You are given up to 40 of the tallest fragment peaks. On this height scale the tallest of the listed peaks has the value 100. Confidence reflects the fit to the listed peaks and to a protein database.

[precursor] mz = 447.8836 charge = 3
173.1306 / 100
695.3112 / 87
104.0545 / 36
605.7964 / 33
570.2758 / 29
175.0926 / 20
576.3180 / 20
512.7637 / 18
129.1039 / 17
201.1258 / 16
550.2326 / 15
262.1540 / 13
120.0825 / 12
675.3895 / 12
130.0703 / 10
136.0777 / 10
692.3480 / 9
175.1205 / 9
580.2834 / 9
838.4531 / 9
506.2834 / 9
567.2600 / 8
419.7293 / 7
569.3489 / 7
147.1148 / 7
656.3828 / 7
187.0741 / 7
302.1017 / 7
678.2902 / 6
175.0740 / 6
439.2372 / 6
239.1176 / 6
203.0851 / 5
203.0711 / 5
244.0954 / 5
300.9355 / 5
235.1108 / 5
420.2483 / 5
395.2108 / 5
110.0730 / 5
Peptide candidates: {"MADGEYVKGESR": "90%"}
Mass error: +19.3 ppm
Precursor neutral mass: 1340.629 Da
Identified fragments: 104.0545 (imm(M)), 136.0777 (imm(Y)), 175.0926 (a2), 175.1205 (y1), 203.0851 (b2), 244.0954 (int. ADG), 262.1540 (y2), 302.1017 (int. DGE), 419.7293 (y7 2+), 512.7637 (y9 2+), 570.2758 (y10 2+), 576.3180 (y5), 605.7964 (y11 2+), 675.3895 (y6), 838.4531 (y7)

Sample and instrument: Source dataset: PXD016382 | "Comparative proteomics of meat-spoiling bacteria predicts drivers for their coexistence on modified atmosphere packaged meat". Experimental condition: material: bacterial cells; medium: meat simulation medium; time: exponential growth phase. The digestion used trypsin. Instrument = Q Exactive HF-X; fragmentation = HCD.